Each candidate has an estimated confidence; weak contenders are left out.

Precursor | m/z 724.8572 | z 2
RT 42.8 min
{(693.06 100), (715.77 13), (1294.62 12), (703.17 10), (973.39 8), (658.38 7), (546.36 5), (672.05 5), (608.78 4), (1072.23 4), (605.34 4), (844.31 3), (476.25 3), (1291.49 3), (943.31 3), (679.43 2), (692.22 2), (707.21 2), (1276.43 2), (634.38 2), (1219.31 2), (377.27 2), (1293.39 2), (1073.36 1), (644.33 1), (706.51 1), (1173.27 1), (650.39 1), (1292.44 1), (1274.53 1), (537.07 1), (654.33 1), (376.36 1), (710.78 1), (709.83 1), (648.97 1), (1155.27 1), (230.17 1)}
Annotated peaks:
ion	m/z
y7	1072.23
prec-H2O^2	715.77
Possible identities:
1. [TMT6plex]-FC[Carbamidomethyl]SM[Oxidation]AC[Carbamidomethyl]AK[TMT6plex] (0.90)
Mods: a TMT 6/10/11-plex tag on the N-terminus, carbamidomethylation on C2, oxidation on M4, carbamidomethylation on C6 and a TMT 6/10/11-plex tag on K8; Chemical formula: C55[13C]8H103N13[15N]2O17S3; Precursor mass error: -2.0 ppm; Explained intensity: 7%; Bond coverage: 1 of 7; Protein match: Polyhomeotic-like protein 2 (PHC2, Q8IXK0); Location: 660-667; Species: Homo sapiens; Observed mass: 1447.700 Da; Order taken from the database: C2-K8

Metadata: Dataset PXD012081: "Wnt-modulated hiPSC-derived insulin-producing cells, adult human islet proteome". Biological source: Homo sapiens. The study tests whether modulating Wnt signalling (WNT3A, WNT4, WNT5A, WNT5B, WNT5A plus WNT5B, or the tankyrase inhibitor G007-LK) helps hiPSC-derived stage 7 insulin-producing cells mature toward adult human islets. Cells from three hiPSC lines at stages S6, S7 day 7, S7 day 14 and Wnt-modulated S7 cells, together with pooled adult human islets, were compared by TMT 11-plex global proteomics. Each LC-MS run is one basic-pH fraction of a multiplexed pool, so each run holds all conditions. Experimental condition: run type: fraction series; material: hiPSC-derived pancreatic endocrine cells and adult pancreatic islets (mixed in TMT pool); extract: basic pH reversed-phase peptide fraction. The digestion used trypsin. The peptide ions were fragmented by CID; the mass spectrometer was Orbitrap Fusion. Expect fragment mass errors of up to 0.5 m/z.